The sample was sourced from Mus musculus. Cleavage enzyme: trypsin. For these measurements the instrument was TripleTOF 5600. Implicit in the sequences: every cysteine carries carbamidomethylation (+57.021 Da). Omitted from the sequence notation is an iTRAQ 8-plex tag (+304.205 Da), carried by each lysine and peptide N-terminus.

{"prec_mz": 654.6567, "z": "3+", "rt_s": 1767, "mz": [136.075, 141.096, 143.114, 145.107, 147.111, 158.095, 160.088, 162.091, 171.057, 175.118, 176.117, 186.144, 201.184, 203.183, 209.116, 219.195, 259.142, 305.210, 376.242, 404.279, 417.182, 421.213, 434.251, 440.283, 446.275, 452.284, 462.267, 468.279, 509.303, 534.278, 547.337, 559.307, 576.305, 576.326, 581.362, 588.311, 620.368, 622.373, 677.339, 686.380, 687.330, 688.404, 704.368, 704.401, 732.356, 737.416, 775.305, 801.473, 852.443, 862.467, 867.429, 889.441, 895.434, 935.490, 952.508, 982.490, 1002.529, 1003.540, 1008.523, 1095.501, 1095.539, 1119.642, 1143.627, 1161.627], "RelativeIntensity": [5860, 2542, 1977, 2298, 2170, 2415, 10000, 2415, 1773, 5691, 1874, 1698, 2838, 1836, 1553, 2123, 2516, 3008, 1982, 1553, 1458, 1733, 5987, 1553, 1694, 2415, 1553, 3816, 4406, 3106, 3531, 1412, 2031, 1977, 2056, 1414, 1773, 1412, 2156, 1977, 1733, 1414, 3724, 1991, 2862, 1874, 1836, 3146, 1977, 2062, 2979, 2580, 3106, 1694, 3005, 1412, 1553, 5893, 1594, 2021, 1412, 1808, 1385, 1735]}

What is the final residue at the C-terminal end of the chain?
R = arginine.

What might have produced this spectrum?
1. FGIDDQDYQNSVTR - 0.90

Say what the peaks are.
- y1, 175.118
- y4, 462.267
- y5, 576.305
- y6, 704.368
- y7, 867.429
- b1, 452.284
- b2, 509.303
- b4, 737.416
- b5, 852.443
- b7, 1095.539
- y1-NH3, 158.095
- y2-NH3, 259.142
- y6-NH3, 687.330
- imm Y, 136.075